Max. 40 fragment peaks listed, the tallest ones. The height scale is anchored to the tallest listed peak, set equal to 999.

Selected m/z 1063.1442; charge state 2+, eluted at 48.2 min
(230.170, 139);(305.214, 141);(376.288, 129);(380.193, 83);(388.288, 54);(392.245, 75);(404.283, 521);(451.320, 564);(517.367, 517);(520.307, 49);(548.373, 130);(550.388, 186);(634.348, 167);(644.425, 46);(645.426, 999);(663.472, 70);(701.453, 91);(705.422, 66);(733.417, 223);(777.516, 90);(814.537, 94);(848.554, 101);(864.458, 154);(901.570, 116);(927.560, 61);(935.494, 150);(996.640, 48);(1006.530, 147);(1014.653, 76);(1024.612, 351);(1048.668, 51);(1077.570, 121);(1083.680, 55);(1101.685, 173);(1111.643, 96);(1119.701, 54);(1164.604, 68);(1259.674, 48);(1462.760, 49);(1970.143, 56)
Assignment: (tmtpro)-VLPSISLSPGPQPPK(tmtpro) (high)
Mods: a TMTpro tag on the N-terminus and a TMTpro tag on K15; Theoretical neutral mass: 2124.2804 Da; Error: -3.1 ppm; Cleavages seen: 11 of 14; From protein: Cell cycle checkpoint control protein RAD9A (RAD9A, Q99638); Organism: Homo sapiens; Precursor neutral mass: 2124.274 Da
Peak labels: {"645.426": "y3", "451.320": "y1", "404.283": "b1", "517.367": "b2", "1024.612": "y7", "1101.685": "b8", "305.214": "whole tag", "548.373": "y2", "376.288": "a1", "901.570": "b6", "1111.643": "y8", "814.537": "b5", "701.453": "b4", "380.193": "int(PGPQ)", "1014.653": "b7", "927.560": "y6", "1083.680": "b8-H2O", "996.640": "b7-H2O"}

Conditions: The sample comes from Homo sapiens. Conditions of this sample: material: cells; health: childhood B cell precursor acute lymphoblastic leukemia; extract: soluble protein after heat treatment; fraction: 56. Digest: trypsin. Data were collected with HCD fragmentation on Q Exactive HF.